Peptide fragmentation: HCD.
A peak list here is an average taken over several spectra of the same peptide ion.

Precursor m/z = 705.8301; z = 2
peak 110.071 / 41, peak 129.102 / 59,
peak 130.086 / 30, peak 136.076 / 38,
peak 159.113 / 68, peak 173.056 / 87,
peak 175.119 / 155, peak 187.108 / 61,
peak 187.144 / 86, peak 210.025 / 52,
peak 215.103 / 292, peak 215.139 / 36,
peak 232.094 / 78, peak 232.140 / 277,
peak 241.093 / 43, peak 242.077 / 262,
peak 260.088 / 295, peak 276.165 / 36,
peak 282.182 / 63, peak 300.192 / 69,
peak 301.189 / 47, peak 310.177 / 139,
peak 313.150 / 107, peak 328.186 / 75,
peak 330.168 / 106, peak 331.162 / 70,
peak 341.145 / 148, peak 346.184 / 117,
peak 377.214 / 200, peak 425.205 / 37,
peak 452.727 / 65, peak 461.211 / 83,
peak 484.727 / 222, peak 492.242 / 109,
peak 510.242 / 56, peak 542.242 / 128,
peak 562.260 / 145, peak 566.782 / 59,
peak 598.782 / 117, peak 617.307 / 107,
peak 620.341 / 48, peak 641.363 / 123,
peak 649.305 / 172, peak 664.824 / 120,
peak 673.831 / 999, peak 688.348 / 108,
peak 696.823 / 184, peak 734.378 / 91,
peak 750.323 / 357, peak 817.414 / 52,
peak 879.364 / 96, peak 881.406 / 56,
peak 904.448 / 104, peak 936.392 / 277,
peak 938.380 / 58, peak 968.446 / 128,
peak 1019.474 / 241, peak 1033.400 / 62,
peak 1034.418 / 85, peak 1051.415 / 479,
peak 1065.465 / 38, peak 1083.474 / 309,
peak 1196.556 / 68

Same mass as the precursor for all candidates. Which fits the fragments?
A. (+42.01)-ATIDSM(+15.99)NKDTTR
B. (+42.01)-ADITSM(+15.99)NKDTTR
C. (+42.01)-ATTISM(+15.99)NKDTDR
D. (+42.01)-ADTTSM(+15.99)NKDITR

Choice A, (+42.01)-ATIDSM(+15.99)NKDTTR. Compare the matched b and y ions: 16 for A, 11 for B, 5 for C and 3 for D.

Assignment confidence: 99%
Fragment annotation: y1 175.119 | y2 276.165 | y3 377.214 | y4 492.242 | y5 620.341 | y6 734.378 | y7 881.406 | y8 968.446 | y8 2+ 484.727 | y9 1083.474 | y9 2+ 542.242 | y10 1196.556 | y10 2+ 598.782 | y11 2+ 649.305 | b2 215.103 | b3 328.186 | y7-CH4SO 817.414 | y8-CH4SO 904.448 | y8-CH4SO 2+ 452.727 | y9-CH4SO 1019.474 | y9-H2O 1065.465 | y9-CH4SO 2+ 510.242 | y10-CH4SO 2+ 566.782 | y11-CH4SO 2+ 617.307 | b3-H2O 310.177 | b4-H2O 425.205 | a2 187.108 | a3 300.192 | prec-CH4SO 2+ 673.831 | prec-H2O 2+ 696.823 | int(TID) 330.168